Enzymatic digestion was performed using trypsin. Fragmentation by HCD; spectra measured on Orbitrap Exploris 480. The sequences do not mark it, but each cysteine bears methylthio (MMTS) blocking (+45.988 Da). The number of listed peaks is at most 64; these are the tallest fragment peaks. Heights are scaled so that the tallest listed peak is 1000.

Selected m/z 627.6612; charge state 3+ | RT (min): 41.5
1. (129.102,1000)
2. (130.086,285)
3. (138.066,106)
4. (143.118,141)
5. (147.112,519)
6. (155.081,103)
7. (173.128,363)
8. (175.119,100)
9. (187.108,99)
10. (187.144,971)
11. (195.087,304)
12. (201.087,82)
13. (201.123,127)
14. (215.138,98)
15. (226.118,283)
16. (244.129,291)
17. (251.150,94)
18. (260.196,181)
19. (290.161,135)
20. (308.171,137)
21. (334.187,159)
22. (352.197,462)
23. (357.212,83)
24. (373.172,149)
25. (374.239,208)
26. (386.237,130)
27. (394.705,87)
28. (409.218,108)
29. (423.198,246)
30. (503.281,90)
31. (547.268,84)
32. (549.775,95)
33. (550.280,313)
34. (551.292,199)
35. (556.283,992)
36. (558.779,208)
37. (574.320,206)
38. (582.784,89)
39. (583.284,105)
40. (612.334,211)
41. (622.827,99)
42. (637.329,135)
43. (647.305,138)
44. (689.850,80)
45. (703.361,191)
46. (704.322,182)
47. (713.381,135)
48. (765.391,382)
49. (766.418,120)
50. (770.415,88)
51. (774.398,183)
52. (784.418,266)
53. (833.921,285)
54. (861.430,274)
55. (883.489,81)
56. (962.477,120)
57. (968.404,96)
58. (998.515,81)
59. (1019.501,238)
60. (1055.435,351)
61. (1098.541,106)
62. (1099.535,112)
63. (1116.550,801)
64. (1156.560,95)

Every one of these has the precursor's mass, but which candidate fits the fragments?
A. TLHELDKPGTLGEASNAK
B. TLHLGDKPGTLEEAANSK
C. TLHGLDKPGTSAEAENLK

Choice C (TLHGLDKPGTSAEAENLK). Number of matched b and y ions: 5 for A, 12 for B and 20 for C.

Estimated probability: 0.99
Fragment matches:
mz,ion
147.112,y1 +K
260.196,y2 +L
374.239,y3 +N
503.281,y4 +E
574.320,y5 +A
703.361,y6 +E
774.398,y7 +A
861.430,y8 +S
962.477,y9 +T
1019.501,y10 +G
1116.550,y11 +P
558.779,y11^2
622.827,y12^2 +K
765.391,y15^2 +GLD
833.921,y16^2 +H
556.283,y16^3
215.138,b2 +TL
352.197,b3 +H
409.218,b4 +G
637.329,b6 +LD
689.850,b14^2
129.102,y1-18
130.086,y1-17
357.212,y3-17
1098.541,y11-18
1099.535,y11-17
549.775,y11-18^2
334.187,b3-18
187.144,a2
155.081,int(PG)
195.087,int(HG)
201.087,int(AE)
244.129,int(DK)
251.150,int(LH)
308.171,int(LHG)
423.198,int(HGLD)
Probable second peptide in the scan: VSADVATPEPAAK [z=2] - b2 187.108, b4 373.172, y4 386.237, y6 612.334, y7 713.381, y8 784.418, y9 883.489, y10 998.515